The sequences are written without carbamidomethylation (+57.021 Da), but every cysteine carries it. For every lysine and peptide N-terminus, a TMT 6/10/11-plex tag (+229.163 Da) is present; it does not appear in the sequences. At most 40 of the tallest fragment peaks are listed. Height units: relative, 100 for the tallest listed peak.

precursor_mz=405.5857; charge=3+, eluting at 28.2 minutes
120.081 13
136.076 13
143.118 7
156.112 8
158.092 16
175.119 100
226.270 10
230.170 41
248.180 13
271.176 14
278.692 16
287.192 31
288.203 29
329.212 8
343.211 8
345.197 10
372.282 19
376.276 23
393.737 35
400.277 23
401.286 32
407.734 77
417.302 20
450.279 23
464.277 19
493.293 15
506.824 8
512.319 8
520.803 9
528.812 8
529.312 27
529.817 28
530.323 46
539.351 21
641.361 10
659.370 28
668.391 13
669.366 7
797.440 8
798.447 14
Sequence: GLREEIIR (80%); GLREEILR (15%)
The I/L forms fit the peaks equally well.
Observed mass: 1213.735 Da
Peaks accounted for under the best match:
158.092: y1-NH3+
175.119: y1+
230.170: cleaved tag
271.176: y2-NH3+
278.692: b3++
287.192: b1+
288.203: y2+
343.211: b4++
372.282: a2+
400.277: b2+
401.286: y3+
407.734: b5++
464.277: b6++
512.319: y4-H2O+
539.351: b3-NH3+
641.361: y5-H2O+
659.370: y5+
668.391: b4-NH3+
797.440: b5-NH3+
798.447: y6-NH3+

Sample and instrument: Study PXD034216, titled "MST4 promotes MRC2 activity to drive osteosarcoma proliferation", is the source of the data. The sample under study is from Homo sapiens. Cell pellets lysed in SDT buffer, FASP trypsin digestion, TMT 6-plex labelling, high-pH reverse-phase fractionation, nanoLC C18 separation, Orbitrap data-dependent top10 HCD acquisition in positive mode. Recorded for this sample: strain: SaOS-2; material: osteosarcoma cells; tmt mix: MST4 overexpression and empty vector control, three replicates each. The protease here was trypsin. Measured on Orbitrap Fusion (HCD).